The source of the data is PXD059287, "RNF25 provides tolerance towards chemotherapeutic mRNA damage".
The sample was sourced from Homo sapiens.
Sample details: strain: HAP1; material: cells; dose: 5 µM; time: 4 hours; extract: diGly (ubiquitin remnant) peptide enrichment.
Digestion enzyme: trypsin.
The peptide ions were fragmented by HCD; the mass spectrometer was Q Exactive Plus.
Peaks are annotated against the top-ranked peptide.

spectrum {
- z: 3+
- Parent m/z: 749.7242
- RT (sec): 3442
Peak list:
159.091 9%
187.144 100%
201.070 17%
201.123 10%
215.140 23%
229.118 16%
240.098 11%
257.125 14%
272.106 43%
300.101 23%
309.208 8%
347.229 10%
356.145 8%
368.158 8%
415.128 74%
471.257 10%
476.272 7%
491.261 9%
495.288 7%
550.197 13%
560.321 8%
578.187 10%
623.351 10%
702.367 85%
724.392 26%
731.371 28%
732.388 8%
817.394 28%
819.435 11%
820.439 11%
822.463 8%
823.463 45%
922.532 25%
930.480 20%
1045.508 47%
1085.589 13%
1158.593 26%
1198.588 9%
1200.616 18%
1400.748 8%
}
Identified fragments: {"187.14": "a2", "702.37": "y6", "1045.51": "y9", "817.39": "y7", "1158.59": "y10", "215.14": "b2", "930.48": "y8", "229.12": "int ID", "257.13": "int QQ", "471.26": "b4", "347.23": "y3", "201.12": "int TV", "491.26": "int TFK[+114.0429]", "356.15": "int PEE", "476.27": "y4"}
Peptide call: TLQQQTFK[+114.0429]IDIDPEETVK
Confidence: secure, 99%
Precursor mass error: +3.4 ppm | Share of listed intensity explained: 48% | Protein match: UV excision repair protein RAD23 homolog B (RAD23B, P54727) | Residues: 7-24 | Protein's organism: Homo sapiens | Measured neutral mass: 2246.151 Da